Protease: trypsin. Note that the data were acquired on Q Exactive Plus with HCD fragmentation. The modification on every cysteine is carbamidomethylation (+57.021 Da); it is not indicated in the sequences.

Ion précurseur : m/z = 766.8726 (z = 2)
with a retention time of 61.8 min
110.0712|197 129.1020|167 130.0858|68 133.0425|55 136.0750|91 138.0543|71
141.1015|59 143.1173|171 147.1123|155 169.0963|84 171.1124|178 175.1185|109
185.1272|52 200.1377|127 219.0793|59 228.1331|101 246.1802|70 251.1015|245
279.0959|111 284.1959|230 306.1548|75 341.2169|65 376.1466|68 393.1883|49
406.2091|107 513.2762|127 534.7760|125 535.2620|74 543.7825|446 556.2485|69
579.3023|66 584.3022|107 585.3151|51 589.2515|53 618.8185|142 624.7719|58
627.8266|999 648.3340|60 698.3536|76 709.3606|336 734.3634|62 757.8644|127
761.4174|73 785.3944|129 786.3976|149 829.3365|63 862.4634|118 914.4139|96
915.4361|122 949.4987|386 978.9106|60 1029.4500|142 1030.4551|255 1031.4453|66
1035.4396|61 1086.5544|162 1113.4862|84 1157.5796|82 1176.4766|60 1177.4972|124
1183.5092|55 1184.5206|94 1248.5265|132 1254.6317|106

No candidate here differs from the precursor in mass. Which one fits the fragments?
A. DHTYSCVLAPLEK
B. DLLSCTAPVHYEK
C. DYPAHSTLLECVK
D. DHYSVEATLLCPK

C. Totals of matched b and y ions: 2 for A, 2 for B, 16 for C and 2 for D.

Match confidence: very strong
Fragment annotation:
m/z 627.8266: y11 2+
m/z 543.7825: y9 2+
m/z 949.4987: y8
m/z 709.3606: y12 2+
m/z 251.1015: a2
m/z 110.0712: imm H
m/z 129.1020: y1-H2O
m/z 1086.5544: y9
m/z 147.1123: y1
m/z 618.8185: y11-H2O 2+
m/z 757.8644: precursor-H2O 2+
m/z 534.7760: y9-H2O 2+
m/z 862.4634: y7
m/z 279.0959: b2
m/z 406.2091: y3
m/z 1254.6317: y11
m/z 136.0750: imm Y
m/z 169.0963: internal PA
m/z 1157.5796: y10
m/z 306.1548: internal PAH
m/z 535.2620: y9-NH3 2+
m/z 761.4174: y6
m/z 246.1802: y2
m/z 130.0858: y1-NH3
m/z 376.1466: b3
m/z 579.3023: y10 2+
m/z 648.3340: y5
m/z 141.1015: internal PA-CO
m/z 133.0425: imm C(cam)
m/z 393.1883: internal PAHS